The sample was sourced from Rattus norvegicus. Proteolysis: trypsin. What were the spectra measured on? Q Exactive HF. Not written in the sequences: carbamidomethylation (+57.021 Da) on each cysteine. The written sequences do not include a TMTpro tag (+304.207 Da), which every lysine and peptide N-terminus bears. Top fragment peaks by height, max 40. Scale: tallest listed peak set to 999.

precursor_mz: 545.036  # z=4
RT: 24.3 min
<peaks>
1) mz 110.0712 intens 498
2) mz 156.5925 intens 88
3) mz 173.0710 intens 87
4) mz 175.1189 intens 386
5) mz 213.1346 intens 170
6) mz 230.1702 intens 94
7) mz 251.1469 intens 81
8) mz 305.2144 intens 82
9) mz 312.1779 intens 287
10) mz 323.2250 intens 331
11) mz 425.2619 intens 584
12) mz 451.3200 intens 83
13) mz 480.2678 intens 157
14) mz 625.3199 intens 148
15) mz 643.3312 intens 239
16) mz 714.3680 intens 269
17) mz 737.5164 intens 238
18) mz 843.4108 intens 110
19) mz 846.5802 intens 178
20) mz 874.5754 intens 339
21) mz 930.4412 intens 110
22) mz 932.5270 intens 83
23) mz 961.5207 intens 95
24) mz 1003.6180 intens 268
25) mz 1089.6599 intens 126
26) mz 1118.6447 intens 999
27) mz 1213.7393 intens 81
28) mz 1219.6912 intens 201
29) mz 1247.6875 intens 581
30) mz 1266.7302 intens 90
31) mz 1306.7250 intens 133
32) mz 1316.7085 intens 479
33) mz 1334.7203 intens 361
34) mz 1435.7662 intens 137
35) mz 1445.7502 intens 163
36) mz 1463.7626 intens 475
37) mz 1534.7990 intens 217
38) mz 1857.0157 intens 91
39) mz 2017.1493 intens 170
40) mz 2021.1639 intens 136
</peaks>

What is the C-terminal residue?
Arginine, written R.

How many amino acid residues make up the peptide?
It has 12 residues.

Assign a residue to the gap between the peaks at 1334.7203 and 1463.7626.
The difference is 129.0423, which corresponds to glutamate (E), residue mass 129.0426.

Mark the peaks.
y1 at 175.1189 | y2 at 312.1779 | y2^2+ at 156.5925 | y3 at 425.2619 | y3^2+ at 213.1346 | y4 at 643.3312 | y5 at 714.3680 | y6 at 843.4108 | y7 at 930.4412 | b1 at 737.5164 | b2 at 874.5754 | b3 at 1003.6180 | b4 at 1118.6447 | b5 at 1247.6875 | b6 at 1334.7203 | b7 at 1463.7626 | b8 at 1534.7990 | y4-H2O at 625.3199 | b6-H2O at 1316.7085 | b7-H2O at 1445.7502 | a2 at 846.5802 | a5 at 1219.6912 | a6 at 1306.7250 | a7 at 1435.7662 | Imm-H at 110.0712 | cleaved tag at 305.2144

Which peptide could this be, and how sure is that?
KHEDESEAW(diox)LHR, probability 90%

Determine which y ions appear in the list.
y1, y2, y3, y4, y5, y6 and y7.

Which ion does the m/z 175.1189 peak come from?
Peak at m/z 175.1189, assigned y1: the last residue (R), charge 1+.

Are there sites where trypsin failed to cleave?
Total missed: 1 (after K1).

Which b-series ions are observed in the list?
b1, b2, b3, b4, b5, b6, b7 and b8.